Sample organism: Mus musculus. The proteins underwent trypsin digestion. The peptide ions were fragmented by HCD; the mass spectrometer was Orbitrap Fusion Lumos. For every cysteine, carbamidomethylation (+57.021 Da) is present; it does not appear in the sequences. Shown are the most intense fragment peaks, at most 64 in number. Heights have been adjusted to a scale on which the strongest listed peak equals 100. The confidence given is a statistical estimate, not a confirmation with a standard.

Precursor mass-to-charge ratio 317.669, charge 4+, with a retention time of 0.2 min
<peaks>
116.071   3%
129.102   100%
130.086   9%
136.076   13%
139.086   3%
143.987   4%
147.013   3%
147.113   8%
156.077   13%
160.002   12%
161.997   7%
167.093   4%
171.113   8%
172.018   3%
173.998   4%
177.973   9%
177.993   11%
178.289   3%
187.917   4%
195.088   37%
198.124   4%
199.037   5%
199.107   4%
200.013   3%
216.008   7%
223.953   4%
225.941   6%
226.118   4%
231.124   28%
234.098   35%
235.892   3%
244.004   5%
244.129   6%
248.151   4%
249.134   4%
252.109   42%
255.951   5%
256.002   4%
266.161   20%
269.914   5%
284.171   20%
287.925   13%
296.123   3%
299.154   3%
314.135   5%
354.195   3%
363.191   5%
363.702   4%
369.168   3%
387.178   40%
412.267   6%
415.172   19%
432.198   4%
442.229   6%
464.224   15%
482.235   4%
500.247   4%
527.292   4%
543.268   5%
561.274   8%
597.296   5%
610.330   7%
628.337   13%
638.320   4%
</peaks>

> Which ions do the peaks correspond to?
y1 +K 147.113, y2 +H 284.171, y3 +K 412.267, y4 +D 527.292, y5 +T 628.337, b2 +HG 195.088, b3 +G 252.109, b4 +Y 415.172, b5 +K 543.268, b10^2 561.274, y1-H2O 129.102, y1-NH3 130.086, y2-H2O 266.161, y3-NH3^2 198.124, y5-H2O 610.330, y6-H2O^2 354.195, b3-H2O 234.098, a2 167.093, a4 387.178, int. PTD-H2O 296.123, int. PTD 314.135, int. KPTD 442.229, int. TDKH 482.235, immonium Y 136.076

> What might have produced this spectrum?
HGGYKPTDKHK - confident

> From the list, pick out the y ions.
y1, y2, y3, y4 and y5.

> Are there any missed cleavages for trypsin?
Missed cleavage count: 1; located after K9.

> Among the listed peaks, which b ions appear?
b2, b3, b4, b5 and b10.